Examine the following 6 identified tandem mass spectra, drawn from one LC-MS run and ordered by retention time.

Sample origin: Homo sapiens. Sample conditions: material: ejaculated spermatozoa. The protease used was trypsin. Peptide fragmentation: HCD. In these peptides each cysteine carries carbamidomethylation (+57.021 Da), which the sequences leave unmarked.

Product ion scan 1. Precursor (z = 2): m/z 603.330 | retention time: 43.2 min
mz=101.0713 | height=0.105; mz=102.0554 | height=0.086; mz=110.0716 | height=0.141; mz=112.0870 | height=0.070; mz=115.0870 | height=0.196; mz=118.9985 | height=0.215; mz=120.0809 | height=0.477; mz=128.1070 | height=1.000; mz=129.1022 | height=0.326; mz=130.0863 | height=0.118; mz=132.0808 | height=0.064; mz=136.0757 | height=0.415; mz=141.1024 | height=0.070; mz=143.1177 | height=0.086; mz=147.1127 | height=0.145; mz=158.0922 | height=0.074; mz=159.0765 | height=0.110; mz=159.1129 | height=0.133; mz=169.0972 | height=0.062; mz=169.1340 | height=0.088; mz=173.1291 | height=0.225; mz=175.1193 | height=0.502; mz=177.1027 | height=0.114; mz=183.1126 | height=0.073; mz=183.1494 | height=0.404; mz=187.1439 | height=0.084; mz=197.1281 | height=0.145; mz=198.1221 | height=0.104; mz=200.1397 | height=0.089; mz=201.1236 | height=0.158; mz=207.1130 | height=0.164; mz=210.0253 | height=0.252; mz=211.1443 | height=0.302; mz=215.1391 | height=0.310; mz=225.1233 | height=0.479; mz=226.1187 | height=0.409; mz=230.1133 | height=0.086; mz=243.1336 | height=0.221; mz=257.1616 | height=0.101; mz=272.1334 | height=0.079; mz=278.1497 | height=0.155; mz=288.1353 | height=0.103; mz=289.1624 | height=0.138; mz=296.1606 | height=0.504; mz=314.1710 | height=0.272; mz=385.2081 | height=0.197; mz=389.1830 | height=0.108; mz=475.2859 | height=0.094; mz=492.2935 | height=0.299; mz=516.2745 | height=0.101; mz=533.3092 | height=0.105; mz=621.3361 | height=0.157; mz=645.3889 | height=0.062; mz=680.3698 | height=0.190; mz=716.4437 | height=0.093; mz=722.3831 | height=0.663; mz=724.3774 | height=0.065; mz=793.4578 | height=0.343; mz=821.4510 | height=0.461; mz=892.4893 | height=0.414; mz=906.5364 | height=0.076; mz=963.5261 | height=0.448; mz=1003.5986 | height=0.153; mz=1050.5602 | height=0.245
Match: (+42.01)-LSAAVTEAFVR 0.99
Modified residues: acetylation on the N-terminus
Formula: C54H88N14O17
Calculated mass: 1204.6452 Da
Explained intensity: 56%
Source protein: Valine--tRNA ligase (VARS1, P26640)
Organism: Homo sapiens
Order not shown by the fragments: A8-V10
What each peak is:
mz=101.0713 | height=0.105 | label=unknown; mz=102.0554 | height=0.086 | label=imm(E); mz=110.0716 | height=0.141 | label=unknown; mz=112.0870 | height=0.070 | label=imm(R-NH3); mz=115.0870 | height=0.196 | label=unknown; mz=118.9985 | height=0.215 | label=unknown; mz=120.0809 | height=0.477 | label=imm(F); mz=128.1070 | height=1.000 | label=a1; mz=129.1022 | height=0.326 | label=unknown; mz=130.0863 | height=0.118 | label=unknown; mz=132.0808 | height=0.064 | label=unknown; mz=136.0757 | height=0.415 | label=unknown; mz=141.1024 | height=0.070 | label=unknown; mz=143.1177 | height=0.086 | label=unknown; mz=147.1127 | height=0.145 | label=unknown; mz=158.0922 | height=0.074 | label=y1-NH3; mz=159.0765 | height=0.110 | label=internal SA; mz=159.1129 | height=0.133 | label=unknown; mz=169.0972 | height=0.062 | label=unknown; mz=169.1340 | height=0.088 | label=unknown; mz=173.1291 | height=0.225 | label=internal VT-CO; mz=175.1193 | height=0.502 | label=y1; mz=177.1027 | height=0.114 | label=unknown; mz=183.1126 | height=0.073 | label=internal VT-H2O; mz=183.1494 | height=0.404 | label=unknown; mz=187.1439 | height=0.084 | label=unknown; mz=197.1281 | height=0.145 | label=unknown; mz=198.1221 | height=0.104 | label=unknown; mz=200.1397 | height=0.089 | label=unknown; mz=201.1236 | height=0.158 | label=internal VT; mz=207.1130 | height=0.164 | label=unknown; mz=210.0253 | height=0.252 | label=unknown; mz=211.1443 | height=0.302 | label=unknown; mz=215.1391 | height=0.310 | label=a2; mz=225.1233 | height=0.479 | label=b2-H2O; mz=226.1187 | height=0.409 | label=unknown; mz=230.1133 | height=0.086 | label=internal SAA; mz=243.1336 | height=0.221 | label=b2; mz=257.1616 | height=0.101 | label=y2-NH3; mz=272.1334 | height=0.079 | label=unknown; mz=278.1497 | height=0.155 | label=unknown; mz=288.1353 | height=0.103 | label=unknown; mz=289.1624 | height=0.138 | label=unknown; mz=296.1606 | height=0.504 | label=b3-H2O; mz=314.1710 | height=0.272 | label=b3; mz=385.2081 | height=0.197 | label=b4; mz=389.1830 | height=0.108 | label=unknown; mz=475.2859 | height=0.094 | label=unknown; mz=492.2935 | height=0.299 | label=y4; mz=516.2745 | height=0.101 | label=unknown; mz=533.3092 | height=0.105 | label=unknown; mz=621.3361 | height=0.157 | label=y5; mz=645.3889 | height=0.062 | label=unknown; mz=680.3698 | height=0.190 | label=unknown; mz=716.4437 | height=0.093 | label=unknown; mz=722.3831 | height=0.663 | label=y6; mz=724.3774 | height=0.065 | label=unknown; mz=793.4578 | height=0.343 | label=unknown; mz=821.4510 | height=0.461 | label=y7; mz=892.4893 | height=0.414 | label=y8; mz=906.5364 | height=0.076 | label=unknown; mz=963.5261 | height=0.448 | label=y9; mz=1003.5986 | height=0.153 | label=unknown; mz=1050.5602 | height=0.245 | label=y10

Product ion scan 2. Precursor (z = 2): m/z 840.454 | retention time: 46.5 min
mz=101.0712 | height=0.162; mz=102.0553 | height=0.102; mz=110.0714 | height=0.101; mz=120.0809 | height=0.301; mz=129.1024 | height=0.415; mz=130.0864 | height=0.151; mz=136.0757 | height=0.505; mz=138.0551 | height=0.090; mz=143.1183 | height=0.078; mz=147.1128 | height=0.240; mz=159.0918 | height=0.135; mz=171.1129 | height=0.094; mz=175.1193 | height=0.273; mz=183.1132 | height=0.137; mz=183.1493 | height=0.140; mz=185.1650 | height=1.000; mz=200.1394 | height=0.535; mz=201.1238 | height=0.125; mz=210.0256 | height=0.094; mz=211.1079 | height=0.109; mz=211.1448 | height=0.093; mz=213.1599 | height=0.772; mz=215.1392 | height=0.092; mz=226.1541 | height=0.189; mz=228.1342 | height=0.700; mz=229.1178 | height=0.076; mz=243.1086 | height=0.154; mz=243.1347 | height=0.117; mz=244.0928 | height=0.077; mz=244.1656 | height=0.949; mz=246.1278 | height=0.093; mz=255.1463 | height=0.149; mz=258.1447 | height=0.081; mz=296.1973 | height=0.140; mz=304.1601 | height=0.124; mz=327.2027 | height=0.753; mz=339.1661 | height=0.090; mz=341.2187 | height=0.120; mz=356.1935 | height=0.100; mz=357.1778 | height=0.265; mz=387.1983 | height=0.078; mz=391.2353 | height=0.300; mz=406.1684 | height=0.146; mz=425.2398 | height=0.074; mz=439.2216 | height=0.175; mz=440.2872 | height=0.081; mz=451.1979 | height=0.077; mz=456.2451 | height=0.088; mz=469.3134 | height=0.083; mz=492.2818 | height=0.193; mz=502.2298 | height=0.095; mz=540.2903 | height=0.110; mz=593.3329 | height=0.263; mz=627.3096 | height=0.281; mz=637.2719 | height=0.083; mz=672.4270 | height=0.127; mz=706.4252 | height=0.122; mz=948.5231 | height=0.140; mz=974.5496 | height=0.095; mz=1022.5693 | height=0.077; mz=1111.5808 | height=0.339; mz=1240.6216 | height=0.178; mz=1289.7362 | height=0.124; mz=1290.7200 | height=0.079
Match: VLNLEYNQLTTFPK 0.99
Modified residues: none
Formula: C78H122N18O23
Calculated mass: 1678.8930 Da
Explained intensity: 69%
Source protein: Leucine-rich repeat and death domain-containing protein 1 (LRRD1, A4D1F6)
Organism: Homo sapiens
Order not shown by the fragments: V1-L2, N7-L9
What each peak is:
mz=101.0712 | height=0.162 | label=imm(Q); mz=102.0553 | height=0.102 | label=imm(E); mz=110.0714 | height=0.101 | label=unknown; mz=120.0809 | height=0.301 | label=imm(F); mz=129.1024 | height=0.415 | label=y1-H2O; mz=130.0864 | height=0.151 | label=y1-NH3; mz=136.0757 | height=0.505 | label=imm(Y); mz=138.0551 | height=0.090 | label=unknown; mz=143.1183 | height=0.078 | label=unknown; mz=147.1128 | height=0.240 | label=y1; mz=159.0918 | height=0.135 | label=unknown; mz=171.1129 | height=0.094 | label=unknown; mz=175.1193 | height=0.273 | label=unknown; mz=183.1132 | height=0.137 | label=unknown; mz=183.1493 | height=0.140 | label=unknown; mz=185.1650 | height=1.000 | label=a2; mz=200.1394 | height=0.535 | label=internal LN-CO; mz=201.1238 | height=0.125 | label=unknown; mz=210.0256 | height=0.094 | label=unknown; mz=211.1079 | height=0.109 | label=unknown; mz=211.1448 | height=0.093 | label=unknown; mz=213.1599 | height=0.772 | label=b2; mz=215.1392 | height=0.092 | label=internal LT; mz=226.1541 | height=0.189 | label=y2-H2O; mz=228.1342 | height=0.700 | label=internal LN; mz=229.1178 | height=0.076 | label=unknown; mz=243.1086 | height=0.154 | label=internal NQ; mz=243.1347 | height=0.117 | label=internal LE; mz=244.0928 | height=0.077 | label=unknown; mz=244.1656 | height=0.949 | label=y2; mz=246.1278 | height=0.093 | label=unknown; mz=255.1463 | height=0.149 | label=unknown; mz=258.1447 | height=0.081 | label=unknown; mz=296.1973 | height=0.140 | label=unknown; mz=304.1601 | height=0.124 | label=unknown; mz=327.2027 | height=0.753 | label=b3; mz=339.1661 | height=0.090 | label=internal NLE-H2O; mz=341.2187 | height=0.120 | label=internal LNL; mz=356.1935 | height=0.100 | label=internal NQL; mz=357.1778 | height=0.265 | label=internal NLE; mz=387.1983 | height=0.078 | label=unknown; mz=391.2353 | height=0.300 | label=y3; mz=406.1684 | height=0.146 | label=unknown; mz=425.2398 | height=0.074 | label=unknown; mz=439.2216 | height=0.175 | label=unknown; mz=440.2872 | height=0.081 | label=b4; mz=451.1979 | height=0.077 | label=unknown; mz=456.2451 | height=0.088 | label=unknown; mz=469.3134 | height=0.083 | label=unknown; mz=492.2818 | height=0.193 | label=y4; mz=502.2298 | height=0.095 | label=unknown; mz=540.2903 | height=0.110 | label=unknown; mz=593.3329 | height=0.263 | label=y5; mz=627.3096 | height=0.281 | label=unknown; mz=637.2719 | height=0.083 | label=unknown; mz=672.4270 | height=0.127 | label=unknown; mz=706.4252 | height=0.122 | label=unknown; mz=948.5231 | height=0.140 | label=y8; mz=974.5496 | height=0.095 | label=unknown; mz=1022.5693 | height=0.077 | label=unknown; mz=1111.5808 | height=0.339 | label=y9; mz=1240.6216 | height=0.178 | label=y10; mz=1289.7362 | height=0.124 | label=unknown; mz=1290.7200 | height=0.079 | label=unknown

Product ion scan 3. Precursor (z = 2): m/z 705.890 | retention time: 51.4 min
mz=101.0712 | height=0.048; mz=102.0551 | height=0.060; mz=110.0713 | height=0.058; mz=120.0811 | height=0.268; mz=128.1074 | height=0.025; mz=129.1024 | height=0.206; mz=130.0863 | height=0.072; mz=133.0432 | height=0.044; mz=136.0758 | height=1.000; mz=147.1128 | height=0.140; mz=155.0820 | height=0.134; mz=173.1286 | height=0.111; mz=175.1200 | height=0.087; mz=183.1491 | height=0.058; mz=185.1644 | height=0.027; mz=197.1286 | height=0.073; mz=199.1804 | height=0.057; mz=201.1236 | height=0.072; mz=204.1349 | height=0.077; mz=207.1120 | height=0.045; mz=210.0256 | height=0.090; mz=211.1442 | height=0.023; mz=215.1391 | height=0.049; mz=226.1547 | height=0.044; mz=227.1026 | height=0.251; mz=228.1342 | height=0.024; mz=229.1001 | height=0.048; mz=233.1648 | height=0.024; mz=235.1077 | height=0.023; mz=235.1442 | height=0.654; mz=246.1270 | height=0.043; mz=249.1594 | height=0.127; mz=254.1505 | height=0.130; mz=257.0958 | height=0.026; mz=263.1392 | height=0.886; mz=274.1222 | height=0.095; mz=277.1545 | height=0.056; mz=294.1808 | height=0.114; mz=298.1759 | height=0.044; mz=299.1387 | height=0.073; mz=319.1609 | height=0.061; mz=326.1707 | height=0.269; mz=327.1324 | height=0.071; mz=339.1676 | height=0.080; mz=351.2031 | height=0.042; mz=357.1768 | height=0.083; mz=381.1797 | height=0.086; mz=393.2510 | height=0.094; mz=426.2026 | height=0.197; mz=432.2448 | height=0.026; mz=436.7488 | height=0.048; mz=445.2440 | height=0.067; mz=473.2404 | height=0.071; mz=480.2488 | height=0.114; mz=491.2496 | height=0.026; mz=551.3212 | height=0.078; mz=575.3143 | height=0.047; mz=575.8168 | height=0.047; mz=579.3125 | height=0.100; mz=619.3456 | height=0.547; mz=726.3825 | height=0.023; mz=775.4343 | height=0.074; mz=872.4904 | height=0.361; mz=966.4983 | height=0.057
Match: VYYLPGVPEVFK 0.99
Modified residues: none
Formula: C71H103N13O17
Calculated mass: 1409.7595 Da
Explained intensity: 76%
Source protein: Hydrocephalus-inducing protein homolog (HYDIN, Q4G0P3)
Organism: Homo sapiens
Order not shown by the fragments: V1-Y2, G6-V7, P8-E9
What each peak is:
mz=101.0712 | height=0.048 | label=unknown; mz=102.0551 | height=0.060 | label=imm(E); mz=110.0713 | height=0.058 | label=unknown; mz=120.0811 | height=0.268 | label=imm(F); mz=128.1074 | height=0.025 | label=unknown; mz=129.1024 | height=0.206 | label=y1-H2O; mz=130.0863 | height=0.072 | label=y1-NH3; mz=133.0432 | height=0.044 | label=unknown; mz=136.0758 | height=1.000 | label=imm(Y); mz=147.1128 | height=0.140 | label=y1; mz=155.0820 | height=0.134 | label=internal PG; mz=173.1286 | height=0.111 | label=unknown; mz=175.1200 | height=0.087 | label=unknown; mz=183.1491 | height=0.058 | label=internal LP-CO; mz=185.1644 | height=0.027 | label=unknown; mz=197.1286 | height=0.073 | label=internal VP; mz=199.1804 | height=0.057 | label=unknown; mz=201.1236 | height=0.072 | label=unknown; mz=204.1349 | height=0.077 | label=unknown; mz=207.1120 | height=0.045 | label=unknown; mz=210.0256 | height=0.090 | label=unknown; mz=211.1442 | height=0.023 | label=internal LP; mz=215.1391 | height=0.049 | label=unknown; mz=226.1547 | height=0.044 | label=unknown; mz=227.1026 | height=0.251 | label=internal PE; mz=228.1342 | height=0.024 | label=unknown; mz=229.1001 | height=0.048 | label=unknown; mz=233.1648 | height=0.024 | label=unknown; mz=235.1077 | height=0.023 | label=unknown; mz=235.1442 | height=0.654 | label=a2; mz=246.1270 | height=0.043 | label=unknown; mz=249.1594 | height=0.127 | label=unknown; mz=254.1505 | height=0.130 | label=internal PGV; mz=257.0958 | height=0.026 | label=unknown; mz=263.1392 | height=0.886 | label=b2; mz=274.1222 | height=0.095 | label=unknown; mz=277.1545 | height=0.056 | label=y2-NH3; mz=294.1808 | height=0.114 | label=y2; mz=298.1759 | height=0.044 | label=unknown; mz=299.1387 | height=0.073 | label=internal YY-CO; mz=319.1609 | height=0.061 | label=unknown; mz=326.1707 | height=0.269 | label=internal VPE; mz=327.1324 | height=0.071 | label=internal YY; mz=339.1676 | height=0.080 | label=unknown; mz=351.2031 | height=0.042 | label=internal PGVP; mz=357.1768 | height=0.083 | label=unknown; mz=381.1797 | height=0.086 | label=unknown; mz=393.2510 | height=0.094 | label=y3; mz=426.2026 | height=0.197 | label=b3; mz=432.2448 | height=0.026 | label=unknown; mz=436.7488 | height=0.048 | label=y8++; mz=445.2440 | height=0.067 | label=unknown; mz=473.2404 | height=0.071 | label=internal PEVF; mz=480.2488 | height=0.114 | label=internal PGVPE; mz=491.2496 | height=0.026 | label=unknown; mz=551.3212 | height=0.078 | label=unknown; mz=575.3143 | height=0.047 | label=unknown; mz=575.8168 | height=0.047 | label=unknown; mz=579.3125 | height=0.100 | label=internal PGVPEV; mz=619.3456 | height=0.547 | label=y5; mz=726.3825 | height=0.023 | label=unknown; mz=775.4343 | height=0.074 | label=y7; mz=872.4904 | height=0.361 | label=y8; mz=966.4983 | height=0.057 | label=unknown

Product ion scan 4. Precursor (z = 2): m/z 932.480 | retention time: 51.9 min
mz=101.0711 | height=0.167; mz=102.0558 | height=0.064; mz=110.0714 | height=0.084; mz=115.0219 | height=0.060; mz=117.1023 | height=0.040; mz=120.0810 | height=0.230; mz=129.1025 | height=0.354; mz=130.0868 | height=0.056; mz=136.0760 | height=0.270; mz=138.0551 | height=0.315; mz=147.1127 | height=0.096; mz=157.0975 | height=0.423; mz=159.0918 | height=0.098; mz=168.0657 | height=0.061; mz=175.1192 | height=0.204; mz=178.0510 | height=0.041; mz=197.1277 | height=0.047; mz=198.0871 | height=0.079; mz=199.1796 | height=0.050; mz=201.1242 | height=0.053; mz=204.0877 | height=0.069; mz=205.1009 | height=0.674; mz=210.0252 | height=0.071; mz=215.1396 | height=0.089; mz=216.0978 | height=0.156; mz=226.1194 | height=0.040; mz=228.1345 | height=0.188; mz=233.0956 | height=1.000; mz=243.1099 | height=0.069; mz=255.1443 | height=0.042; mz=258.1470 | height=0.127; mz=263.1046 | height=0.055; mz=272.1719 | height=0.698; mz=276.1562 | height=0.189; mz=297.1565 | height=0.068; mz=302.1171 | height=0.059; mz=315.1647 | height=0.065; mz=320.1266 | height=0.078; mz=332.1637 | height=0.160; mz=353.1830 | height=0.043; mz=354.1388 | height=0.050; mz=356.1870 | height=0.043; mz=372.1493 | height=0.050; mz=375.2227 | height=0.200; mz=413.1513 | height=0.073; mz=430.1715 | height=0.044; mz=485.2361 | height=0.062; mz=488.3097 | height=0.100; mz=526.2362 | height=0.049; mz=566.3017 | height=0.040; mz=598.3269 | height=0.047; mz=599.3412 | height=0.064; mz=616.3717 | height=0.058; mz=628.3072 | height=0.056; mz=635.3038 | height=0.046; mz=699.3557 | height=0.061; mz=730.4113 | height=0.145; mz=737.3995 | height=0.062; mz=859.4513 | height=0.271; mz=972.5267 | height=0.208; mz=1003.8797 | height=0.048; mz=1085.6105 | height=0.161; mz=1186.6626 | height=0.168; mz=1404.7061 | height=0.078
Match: TMVQSMTLLENQLVEK 0.99
Modified residues: none
Formula: C79H138N20O27S2
Calculated mass: 1862.9482 Da
Explained intensity: 60%
Source protein: Cilia- and flagella-associated protein 69 (CFAP69, A5D8W1)
Organism: Homo sapiens
Order not shown by the fragments: T1-M2, Q4-M6
What each peak is:
mz=101.0711 | height=0.167 | label=imm(Q); mz=102.0558 | height=0.064 | label=imm(E); mz=110.0714 | height=0.084 | label=unknown; mz=115.0219 | height=0.060 | label=unknown; mz=117.1023 | height=0.040 | label=unknown; mz=120.0810 | height=0.230 | label=unknown; mz=129.1025 | height=0.354 | label=y1-H2O; mz=130.0868 | height=0.056 | label=y1-NH3; mz=136.0760 | height=0.270 | label=unknown; mz=138.0551 | height=0.315 | label=unknown; mz=147.1127 | height=0.096 | label=y1; mz=157.0975 | height=0.423 | label=unknown; mz=159.0918 | height=0.098 | label=unknown; mz=168.0657 | height=0.061 | label=unknown; mz=175.1192 | height=0.204 | label=unknown; mz=178.0510 | height=0.041 | label=unknown; mz=197.1277 | height=0.047 | label=internal TL-H2O; mz=198.0871 | height=0.079 | label=internal QS-H2O; mz=199.1796 | height=0.050 | label=unknown; mz=201.1242 | height=0.053 | label=unknown; mz=204.0877 | height=0.069 | label=unknown; mz=205.1009 | height=0.674 | label=a2; mz=210.0252 | height=0.071 | label=unknown; mz=215.1396 | height=0.089 | label=internal TL; mz=216.0978 | height=0.156 | label=internal QS; mz=226.1194 | height=0.040 | label=unknown; mz=228.1345 | height=0.188 | label=internal VQ; mz=233.0956 | height=1.000 | label=b2; mz=243.1099 | height=0.069 | label=internal NQ; mz=255.1443 | height=0.042 | label=unknown; mz=258.1470 | height=0.127 | label=y2-H2O; mz=263.1046 | height=0.055 | label=unknown; mz=272.1719 | height=0.698 | label=unknown; mz=276.1562 | height=0.189 | label=y2; mz=297.1565 | height=0.068 | label=internal VQS-H2O; mz=302.1171 | height=0.059 | label=internal SMT-H2O; mz=315.1647 | height=0.065 | label=internal VQS; mz=320.1266 | height=0.078 | label=internal SMT; mz=332.1637 | height=0.160 | label=b3; mz=353.1830 | height=0.043 | label=unknown; mz=354.1388 | height=0.050 | label=internal ENQ-H2O; mz=356.1870 | height=0.043 | label=unknown; mz=372.1493 | height=0.050 | label=internal ENQ; mz=375.2227 | height=0.200 | label=y3; mz=413.1513 | height=0.073 | label=unknown; mz=430.1715 | height=0.044 | label=unknown; mz=485.2361 | height=0.062 | label=internal LENQ; mz=488.3097 | height=0.100 | label=y4; mz=526.2362 | height=0.049 | label=unknown; mz=566.3017 | height=0.040 | label=unknown; mz=598.3269 | height=0.047 | label=unknown; mz=599.3412 | height=0.064 | label=y5-NH3; mz=616.3717 | height=0.058 | label=y5; mz=628.3072 | height=0.056 | label=unknown; mz=635.3038 | height=0.046 | label=unknown; mz=699.3557 | height=0.061 | label=unknown; mz=730.4113 | height=0.145 | label=y6; mz=737.3995 | height=0.062 | label=unknown; mz=859.4513 | height=0.271 | label=y7; mz=972.5267 | height=0.208 | label=y8; mz=1003.8797 | height=0.048 | label=unknown; mz=1085.6105 | height=0.161 | label=y9; mz=1186.6626 | height=0.168 | label=y10; mz=1404.7061 | height=0.078 | label=unknown

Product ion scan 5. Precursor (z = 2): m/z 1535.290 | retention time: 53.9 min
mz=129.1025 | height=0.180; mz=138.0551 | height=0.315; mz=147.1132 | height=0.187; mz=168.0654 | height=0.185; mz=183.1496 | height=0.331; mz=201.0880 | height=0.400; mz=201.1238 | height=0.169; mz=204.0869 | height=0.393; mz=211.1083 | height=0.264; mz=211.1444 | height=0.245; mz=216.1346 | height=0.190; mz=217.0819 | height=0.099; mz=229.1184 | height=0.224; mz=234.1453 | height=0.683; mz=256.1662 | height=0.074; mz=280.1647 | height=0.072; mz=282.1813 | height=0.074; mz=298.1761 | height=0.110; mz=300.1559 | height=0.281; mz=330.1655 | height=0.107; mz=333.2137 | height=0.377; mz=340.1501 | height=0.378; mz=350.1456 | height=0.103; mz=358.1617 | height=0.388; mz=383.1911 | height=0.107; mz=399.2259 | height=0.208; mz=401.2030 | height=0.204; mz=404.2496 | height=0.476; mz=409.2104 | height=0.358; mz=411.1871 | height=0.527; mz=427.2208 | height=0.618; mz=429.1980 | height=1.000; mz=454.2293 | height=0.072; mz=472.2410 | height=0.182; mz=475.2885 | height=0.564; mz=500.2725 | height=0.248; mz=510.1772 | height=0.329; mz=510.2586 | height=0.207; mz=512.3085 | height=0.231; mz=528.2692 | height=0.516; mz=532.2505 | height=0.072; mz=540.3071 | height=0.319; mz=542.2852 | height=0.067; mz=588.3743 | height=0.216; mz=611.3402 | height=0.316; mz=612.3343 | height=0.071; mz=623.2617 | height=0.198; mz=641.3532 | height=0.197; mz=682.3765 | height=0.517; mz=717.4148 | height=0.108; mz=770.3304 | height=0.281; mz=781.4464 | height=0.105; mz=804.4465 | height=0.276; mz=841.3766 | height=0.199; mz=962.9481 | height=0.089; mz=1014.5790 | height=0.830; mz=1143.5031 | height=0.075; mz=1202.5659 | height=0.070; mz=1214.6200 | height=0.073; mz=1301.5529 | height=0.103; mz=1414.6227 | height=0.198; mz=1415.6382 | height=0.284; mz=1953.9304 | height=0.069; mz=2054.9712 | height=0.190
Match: EVEAVIPDHCIFASNTSALPISEIAAVSK picked at isotope +1 0.90
Modified residues: only the fixed ones
Formula: C135H218N34O45S
Calculated mass: 3067.5536 Da
Explained intensity: 78%
Source protein: Trifunctional enzyme subunit alpha, mitochondrial (HADHA, P40939)
Organism: Homo sapiens
Order not shown by the fragments: E1-V2, P7-L19, P20-I21
What each peak is:
mz=129.1025 | height=0.180 | label=y1-H2O; mz=138.0551 | height=0.315 | label=unknown; mz=147.1132 | height=0.187 | label=y1; mz=168.0654 | height=0.185 | label=unknown; mz=183.1496 | height=0.331 | label=internal IP-CO; mz=201.0880 | height=0.400 | label=internal EA; mz=201.1238 | height=0.169 | label=a2; mz=204.0869 | height=0.393 | label=unknown; mz=211.1083 | height=0.264 | label=b2-H2O; mz=211.1444 | height=0.245 | label=internal IP; mz=216.1346 | height=0.190 | label=y2-H2O; mz=217.0819 | height=0.099 | label=internal SE; mz=229.1184 | height=0.224 | label=b2; mz=234.1453 | height=0.683 | label=y2; mz=256.1662 | height=0.074 | label=internal IAA; mz=280.1647 | height=0.072 | label=internal PIS-H2O; mz=282.1813 | height=0.074 | label=internal ALP; mz=298.1761 | height=0.110 | label=internal PIS; mz=300.1559 | height=0.281 | label=internal VEA; mz=330.1655 | height=0.107 | label=a3; mz=333.2137 | height=0.377 | label=y3; mz=340.1501 | height=0.378 | label=b3-H2O; mz=350.1456 | height=0.103 | label=internal PDH; mz=358.1617 | height=0.388 | label=b3; mz=383.1911 | height=0.107 | label=unknown; mz=399.2259 | height=0.208 | label=internal VEAV; mz=401.2030 | height=0.204 | label=a4; mz=404.2496 | height=0.476 | label=y4; mz=409.2104 | height=0.358 | label=unknown; mz=411.1871 | height=0.527 | label=b4-H2O; mz=427.2208 | height=0.618 | label=internal PISE; mz=429.1980 | height=1.000 | label=b4; mz=454.2293 | height=0.072 | label=unknown; mz=472.2410 | height=0.182 | label=unknown; mz=475.2885 | height=0.564 | label=y5; mz=500.2725 | height=0.248 | label=a5; mz=510.1772 | height=0.329 | label=internal PDHC; mz=510.2586 | height=0.207 | label=b5-H2O; mz=512.3085 | height=0.231 | label=unknown; mz=528.2692 | height=0.516 | label=b5; mz=532.2505 | height=0.072 | label=unknown; mz=540.3071 | height=0.319 | label=internal PISEI; mz=542.2852 | height=0.067 | label=unknown; mz=588.3743 | height=0.216 | label=y6; mz=611.3402 | height=0.316 | label=internal PISEIA; mz=612.3343 | height=0.071 | label=unknown; mz=623.2617 | height=0.198 | label=internal PDHCI; mz=641.3532 | height=0.197 | label=b6; mz=682.3765 | height=0.517 | label=unknown; mz=717.4148 | height=0.108 | label=y7; mz=770.3304 | height=0.281 | label=internal PDHCIF; mz=781.4464 | height=0.105 | label=unknown; mz=804.4465 | height=0.276 | label=y8; mz=841.3766 | height=0.199 | label=unknown; mz=962.9481 | height=0.089 | label=b18-NH3++; mz=1014.5790 | height=0.830 | label=y10; mz=1143.5031 | height=0.075 | label=unknown; mz=1202.5659 | height=0.070 | label=unknown; mz=1214.6200 | height=0.073 | label=y23++; mz=1301.5529 | height=0.103 | label=unknown; mz=1414.6227 | height=0.198 | label=unknown; mz=1415.6382 | height=0.284 | label=unknown; mz=1953.9304 | height=0.069 | label=unknown; mz=2054.9712 | height=0.190 | label=b19

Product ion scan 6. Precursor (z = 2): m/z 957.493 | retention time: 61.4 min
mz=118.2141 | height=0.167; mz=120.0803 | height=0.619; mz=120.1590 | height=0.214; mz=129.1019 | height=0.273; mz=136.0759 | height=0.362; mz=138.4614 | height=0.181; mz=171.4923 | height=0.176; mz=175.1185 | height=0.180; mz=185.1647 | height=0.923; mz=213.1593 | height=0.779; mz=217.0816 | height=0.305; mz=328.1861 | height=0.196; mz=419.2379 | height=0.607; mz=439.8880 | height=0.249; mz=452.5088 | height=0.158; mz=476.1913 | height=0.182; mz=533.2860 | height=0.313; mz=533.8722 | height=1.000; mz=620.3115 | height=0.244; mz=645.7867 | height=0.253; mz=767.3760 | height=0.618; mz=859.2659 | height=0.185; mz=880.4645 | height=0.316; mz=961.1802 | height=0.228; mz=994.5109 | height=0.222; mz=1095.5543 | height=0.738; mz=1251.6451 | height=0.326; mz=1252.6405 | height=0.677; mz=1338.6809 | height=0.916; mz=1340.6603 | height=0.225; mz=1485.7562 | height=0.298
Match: LVN(+0.98)TFSGVTNLFSNPFR 0.99
Modified residues: deamidation on N3
Formula: C88H132N22O26
Calculated mass: 1912.9683 Da
Explained intensity: 63%
Source protein: 85/88 kDa calcium-independent phospholipase A2 (PLA2G6, O60733)
Organism: Homo sapiens
Order not shown by the fragments: L1-V2, G7-V8, P15-F16
What each peak is:
mz=118.2141 | height=0.167 | label=unknown; mz=120.0803 | height=0.619 | label=imm(F); mz=120.1590 | height=0.214 | label=unknown; mz=129.1019 | height=0.273 | label=unknown; mz=136.0759 | height=0.362 | label=unknown; mz=138.4614 | height=0.181 | label=unknown; mz=171.4923 | height=0.176 | label=unknown; mz=175.1185 | height=0.180 | label=y1; mz=185.1647 | height=0.923 | label=a2; mz=213.1593 | height=0.779 | label=b2; mz=217.0816 | height=0.305 | label=internal N(+0.98)T; mz=328.1861 | height=0.196 | label=b3; mz=419.2379 | height=0.607 | label=y3; mz=439.8880 | height=0.249 | label=unknown; mz=452.5088 | height=0.158 | label=unknown; mz=476.1913 | height=0.182 | label=unknown; mz=533.2860 | height=0.313 | label=y4; mz=533.8722 | height=1.000 | label=unknown; mz=620.3115 | height=0.244 | label=y5; mz=645.7867 | height=0.253 | label=unknown; mz=767.3760 | height=0.618 | label=y6; mz=859.2659 | height=0.185 | label=unknown; mz=880.4645 | height=0.316 | label=y7; mz=961.1802 | height=0.228 | label=unknown; mz=994.5109 | height=0.222 | label=y8; mz=1095.5543 | height=0.738 | label=y9; mz=1251.6451 | height=0.326 | label=y11; mz=1252.6405 | height=0.677 | label=unknown; mz=1338.6809 | height=0.916 | label=y12; mz=1340.6603 | height=0.225 | label=unknown; mz=1485.7562 | height=0.298 | label=y13